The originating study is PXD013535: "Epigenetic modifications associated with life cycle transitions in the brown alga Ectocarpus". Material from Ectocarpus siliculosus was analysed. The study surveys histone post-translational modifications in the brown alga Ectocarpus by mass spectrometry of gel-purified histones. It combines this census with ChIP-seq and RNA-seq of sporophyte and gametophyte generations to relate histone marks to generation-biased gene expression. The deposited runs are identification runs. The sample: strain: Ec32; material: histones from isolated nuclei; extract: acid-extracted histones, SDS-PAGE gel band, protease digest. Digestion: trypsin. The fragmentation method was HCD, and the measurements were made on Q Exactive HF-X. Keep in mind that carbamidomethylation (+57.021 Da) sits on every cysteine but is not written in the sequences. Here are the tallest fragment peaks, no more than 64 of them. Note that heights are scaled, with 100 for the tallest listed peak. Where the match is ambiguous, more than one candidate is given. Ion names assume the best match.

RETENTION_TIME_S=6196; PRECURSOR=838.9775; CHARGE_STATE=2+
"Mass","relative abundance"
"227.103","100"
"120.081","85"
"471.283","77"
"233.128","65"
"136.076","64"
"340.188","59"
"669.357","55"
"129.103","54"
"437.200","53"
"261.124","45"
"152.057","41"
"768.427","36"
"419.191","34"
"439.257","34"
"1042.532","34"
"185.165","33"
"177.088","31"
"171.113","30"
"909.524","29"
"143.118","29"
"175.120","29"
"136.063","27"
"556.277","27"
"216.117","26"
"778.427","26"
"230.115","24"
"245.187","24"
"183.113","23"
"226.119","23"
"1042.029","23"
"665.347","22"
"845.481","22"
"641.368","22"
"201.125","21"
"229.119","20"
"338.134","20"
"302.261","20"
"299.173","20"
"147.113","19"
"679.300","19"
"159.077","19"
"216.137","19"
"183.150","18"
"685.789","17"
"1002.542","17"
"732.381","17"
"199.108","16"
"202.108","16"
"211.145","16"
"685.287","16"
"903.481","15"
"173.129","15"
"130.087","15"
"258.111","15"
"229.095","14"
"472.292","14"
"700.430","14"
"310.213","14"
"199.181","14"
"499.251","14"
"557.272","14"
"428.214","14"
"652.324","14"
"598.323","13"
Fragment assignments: 245.187 = y2+, 471.283 = y4+, 909.524 = y8+, 171.113 = b2+, 299.173 = b3+, 428.214 = b4+, 499.251 = b5+, 556.277 = b6+, 669.357 = b7+, 768.427 = b8+, 652.324 = b7-NH3+, 143.118 = a2+, 641.368 = a7+, 258.111 = internal-EAG, 310.213 = internal-LVP, 340.188 = internal-PEI, 439.257 = internal-PIVE, 665.347 = internal-PIVEPE
Candidate sequences:
1. AVQEAGLVPIVEPEIL (0.99)
PTMs: none | Precursor mass error: +0.5 ppm | Matched intensity: 29% | Backbone bonds with an ion: 9 of 15 | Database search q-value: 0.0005 | Protein match: Fructose-bisphosphate aldolase (FBA1, D7FNZ9) | Precursor neutral mass: 1675.940 Da | Cleavage: one end was not made by the enzyme